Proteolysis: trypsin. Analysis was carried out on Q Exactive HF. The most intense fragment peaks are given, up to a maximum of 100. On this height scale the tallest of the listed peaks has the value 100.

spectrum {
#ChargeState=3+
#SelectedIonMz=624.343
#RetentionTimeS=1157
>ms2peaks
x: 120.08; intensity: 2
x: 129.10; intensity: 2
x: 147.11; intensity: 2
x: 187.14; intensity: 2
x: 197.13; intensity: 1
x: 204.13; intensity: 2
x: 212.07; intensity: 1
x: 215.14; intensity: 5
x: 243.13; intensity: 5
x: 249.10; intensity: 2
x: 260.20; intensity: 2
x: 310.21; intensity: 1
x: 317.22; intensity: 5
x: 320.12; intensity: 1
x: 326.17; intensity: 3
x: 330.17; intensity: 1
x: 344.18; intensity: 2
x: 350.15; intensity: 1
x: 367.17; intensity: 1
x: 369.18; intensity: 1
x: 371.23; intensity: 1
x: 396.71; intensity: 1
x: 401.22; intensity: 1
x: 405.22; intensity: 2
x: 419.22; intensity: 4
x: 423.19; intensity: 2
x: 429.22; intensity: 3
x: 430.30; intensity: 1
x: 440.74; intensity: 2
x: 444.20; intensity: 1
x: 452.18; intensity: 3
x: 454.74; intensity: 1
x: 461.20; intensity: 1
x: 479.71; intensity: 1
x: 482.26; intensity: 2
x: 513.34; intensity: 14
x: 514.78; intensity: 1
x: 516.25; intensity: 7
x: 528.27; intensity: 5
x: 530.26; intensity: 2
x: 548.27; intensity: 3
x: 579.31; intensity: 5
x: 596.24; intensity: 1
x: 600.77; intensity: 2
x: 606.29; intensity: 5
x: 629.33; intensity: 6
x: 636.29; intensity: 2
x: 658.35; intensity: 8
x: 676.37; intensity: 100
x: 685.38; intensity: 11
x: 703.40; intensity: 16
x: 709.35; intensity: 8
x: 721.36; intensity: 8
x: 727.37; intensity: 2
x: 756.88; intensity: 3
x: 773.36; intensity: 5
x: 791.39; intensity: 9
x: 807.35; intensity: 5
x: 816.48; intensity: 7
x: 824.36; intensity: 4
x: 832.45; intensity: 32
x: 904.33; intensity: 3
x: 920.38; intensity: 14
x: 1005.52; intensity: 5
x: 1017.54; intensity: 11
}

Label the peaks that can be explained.
703.40: y7, 685.38: y7-H2O, 721.36: b13++, 816.48: y8, 528.27: b9++, 419.22: b7++, 756.88: b14++, 260.20: y2, 129.10: y1-H2O, 147.11: y1, 120.08: immonium F, 430.30: y4, 454.74: b8++

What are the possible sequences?
KLAHSYHAFLASDAVIK
Certainty: 99%
Next best: n/a
Further peaks fit a co-eluting peptide: IETIDPPAYTK (2+), giving 243.13: b2, 344.18: b3, 482.26: y4, 579.31: y5, 676.37: y6, 791.39: y7, 1005.52: y9